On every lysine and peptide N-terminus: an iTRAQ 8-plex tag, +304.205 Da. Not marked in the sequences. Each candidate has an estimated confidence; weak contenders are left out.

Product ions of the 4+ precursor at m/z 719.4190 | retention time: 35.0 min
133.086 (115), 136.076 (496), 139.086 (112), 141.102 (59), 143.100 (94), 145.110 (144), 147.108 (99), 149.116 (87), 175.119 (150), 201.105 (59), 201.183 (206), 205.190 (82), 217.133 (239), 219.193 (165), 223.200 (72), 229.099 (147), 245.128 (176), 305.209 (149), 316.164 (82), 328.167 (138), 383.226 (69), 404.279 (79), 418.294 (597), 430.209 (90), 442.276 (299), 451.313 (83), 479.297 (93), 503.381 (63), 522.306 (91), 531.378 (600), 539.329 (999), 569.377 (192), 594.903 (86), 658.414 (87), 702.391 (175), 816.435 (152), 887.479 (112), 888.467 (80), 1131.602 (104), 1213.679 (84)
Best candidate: LIPQKPMVVEPFANYPPLGR
Posterior probability: 0.99
Alternatives: -
Chemical formula: C121[13C]14H216N32[15N]2O32S | Intensity explained: 71% | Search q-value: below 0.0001 | Protein match: Elongation factor 1-alpha-like (A0A3Q1G054) | Residues the ladder does not order: P3-K5, P6-E10, P11-F12, P17-G19
Peak identities:
539.329 y5
531.378 b2
418.294 b1
136.076 Imm-Y
442.276 y4
217.133 internal-PF-CO
245.128 internal-PF
702.391 y6
816.435 y7
175.119 y1
229.099 internal-PM
328.167 internal-PMV
887.479 y8
1131.602 y10
522.306 y5-NH3
430.209 internal-PFAN
658.414 internal-PQK
594.903 b5++
316.164 internal-PFA
503.381 a2
201.105 internal-PM-CO

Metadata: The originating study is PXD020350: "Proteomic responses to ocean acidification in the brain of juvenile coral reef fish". Origin (species): Acanthochromis polyacanthus. The sample: material: whole brain; time: juvenile, 5 weeks old; extract: protein, tryptic peptides, SCX fractionated; mixed channels: control and elevated CO2 (short-term, long-term, inter-generational) for sensitive and tolerant parental phenotypes. Peptides were generated by digestion with trypsin. Instrument for these spectra: Q Exactive HF.